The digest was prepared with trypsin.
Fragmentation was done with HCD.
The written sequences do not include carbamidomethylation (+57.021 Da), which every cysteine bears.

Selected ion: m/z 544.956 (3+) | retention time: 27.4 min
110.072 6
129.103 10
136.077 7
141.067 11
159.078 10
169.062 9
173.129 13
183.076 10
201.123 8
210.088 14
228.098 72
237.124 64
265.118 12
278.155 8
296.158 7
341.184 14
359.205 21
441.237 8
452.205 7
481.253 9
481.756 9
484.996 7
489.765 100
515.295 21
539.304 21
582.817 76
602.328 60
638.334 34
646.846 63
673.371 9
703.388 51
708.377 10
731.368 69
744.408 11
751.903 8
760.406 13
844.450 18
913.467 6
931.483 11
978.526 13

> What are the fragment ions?
110.072,Imm-H
141.067,AS-H2O internal
159.078,AS internal
210.088,b2-H2O
228.098,b2
341.184,b3
441.237,y8^2
452.205,b4-NH3
481.253,y9-NH3^2
481.756,y9-NH3^2+i
489.765,y9^2
515.295,y4
539.304,y10^2
582.817,y11^2
638.334,y12-NH3^2
646.846,y12^2
673.371,y6
703.388,y13^2
744.408,y7
751.903,y14-NH3^2
760.406,y14^2
978.526,y9

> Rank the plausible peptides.
(ac)-ANLQSVPHASASRPR [0.99]

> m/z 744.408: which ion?
It is y7 at m/z 744.408: the last 7 residues (ASASRPR), charge 1+.

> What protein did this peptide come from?
Apolipoprotein L1 (APOL1, O14791), residues 291 to 305.

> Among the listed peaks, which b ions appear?
b2 and b3.

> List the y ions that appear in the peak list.
y4, y6, y7, y8, y9, y10, y11, y12, y13 and y14.